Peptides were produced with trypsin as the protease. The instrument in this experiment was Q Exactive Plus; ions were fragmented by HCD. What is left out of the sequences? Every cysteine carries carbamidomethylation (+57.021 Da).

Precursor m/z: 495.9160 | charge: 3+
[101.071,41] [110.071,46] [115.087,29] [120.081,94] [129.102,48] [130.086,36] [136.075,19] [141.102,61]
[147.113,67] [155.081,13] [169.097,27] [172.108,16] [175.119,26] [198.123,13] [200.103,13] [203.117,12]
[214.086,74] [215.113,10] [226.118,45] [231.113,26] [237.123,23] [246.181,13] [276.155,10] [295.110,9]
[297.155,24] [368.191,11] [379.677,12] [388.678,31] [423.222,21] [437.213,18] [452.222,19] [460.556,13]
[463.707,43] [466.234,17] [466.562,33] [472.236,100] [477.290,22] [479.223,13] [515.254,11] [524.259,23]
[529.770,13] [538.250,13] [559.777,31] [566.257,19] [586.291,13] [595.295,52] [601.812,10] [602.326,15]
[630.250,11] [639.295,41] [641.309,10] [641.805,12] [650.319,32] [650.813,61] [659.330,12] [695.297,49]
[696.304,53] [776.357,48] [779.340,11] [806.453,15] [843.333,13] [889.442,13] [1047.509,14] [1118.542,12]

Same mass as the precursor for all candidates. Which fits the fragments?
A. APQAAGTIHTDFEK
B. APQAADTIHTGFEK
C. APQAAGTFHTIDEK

The answer is A, APQAAGTIHTDFEK. Count of matched b and y ions: 17 for A, 12 for B and 12 for C.

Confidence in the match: 99%
Explained peaks: imm(Q) (101.071), imm(H) (110.071), imm(F) (120.081), y1-H2O (129.102), y1-NH3 (130.086), a2 (141.102), y1 (147.113), b2 (169.097), int. QA-CO (172.108), int. PQ-CO (198.123), int. QA (200.103), int. PQ (226.118), y2 (276.155), b3 (297.155), b4 (368.191), y6-H2O²⁺ (379.677), y6²⁺ (388.678), y3 (423.222), b10-NH3²⁺ (466.234), y13³⁺ (472.236), b6-NH3 (479.223), y9-H2O²⁺ (515.254), y9²⁺ (524.259), y4 (538.250), y10²⁺ (559.777), y11-H2O²⁺ (586.291), y11²⁺ (595.295), y5 (639.295), y12-H2O²⁺ (650.319), y12-NH3²⁺ (650.813), y12²⁺ (659.330), y6 (776.357), y7 (889.442), y9 (1047.509), y10 (1118.542)